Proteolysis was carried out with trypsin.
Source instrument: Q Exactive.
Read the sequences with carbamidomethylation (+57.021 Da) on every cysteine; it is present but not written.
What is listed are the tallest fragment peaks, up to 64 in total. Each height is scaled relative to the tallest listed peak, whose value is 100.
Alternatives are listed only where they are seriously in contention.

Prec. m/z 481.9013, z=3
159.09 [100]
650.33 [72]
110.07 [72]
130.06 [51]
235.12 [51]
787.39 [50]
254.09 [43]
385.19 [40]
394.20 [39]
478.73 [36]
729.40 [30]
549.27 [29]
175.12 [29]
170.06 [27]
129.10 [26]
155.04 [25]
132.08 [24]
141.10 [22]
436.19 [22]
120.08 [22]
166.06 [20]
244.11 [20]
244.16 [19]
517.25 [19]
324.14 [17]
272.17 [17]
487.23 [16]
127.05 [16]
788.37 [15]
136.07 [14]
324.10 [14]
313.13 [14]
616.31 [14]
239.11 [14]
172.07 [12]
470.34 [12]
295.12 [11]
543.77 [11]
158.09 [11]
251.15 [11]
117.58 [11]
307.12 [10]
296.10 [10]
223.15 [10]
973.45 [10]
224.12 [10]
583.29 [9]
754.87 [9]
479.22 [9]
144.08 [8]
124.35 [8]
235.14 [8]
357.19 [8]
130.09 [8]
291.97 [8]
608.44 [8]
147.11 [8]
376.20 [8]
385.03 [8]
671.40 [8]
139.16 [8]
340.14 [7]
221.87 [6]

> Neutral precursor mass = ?
1442.682 Da [(m/z − 1.00728) × 3].

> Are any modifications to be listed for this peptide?
No reportable modification.

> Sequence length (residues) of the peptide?
Number of residues: 11.

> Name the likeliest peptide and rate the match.
NGWLWHTLTCR - 0.99

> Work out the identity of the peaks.
* 175.12 = y1
* 436.19 = y3
* 549.27 = y4
* 650.33 = y5
* 787.39 = y6
* 394.20 = y6++
* 973.45 = y7
* 487.23 = y7++
* 543.77 = y8++
* 172.07 = b2
* 158.09 = y1-NH3
* 385.19 = y6-H2O++
* 478.73 = y7-NH3++
* 155.04 = b2-NH3
* 340.14 = b3-H2O
* 144.08 = a2
* 239.11 = internal HT
* 244.11 = internal GW
* 324.14 = internal WH
* 357.19 = internal GWL
* 110.07 = imm H
* 159.09 = imm W

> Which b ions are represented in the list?
b2.

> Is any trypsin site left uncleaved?
There are none.

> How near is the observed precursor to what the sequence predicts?
Calculated m/z: 481.9032; error: -3.9 ppm.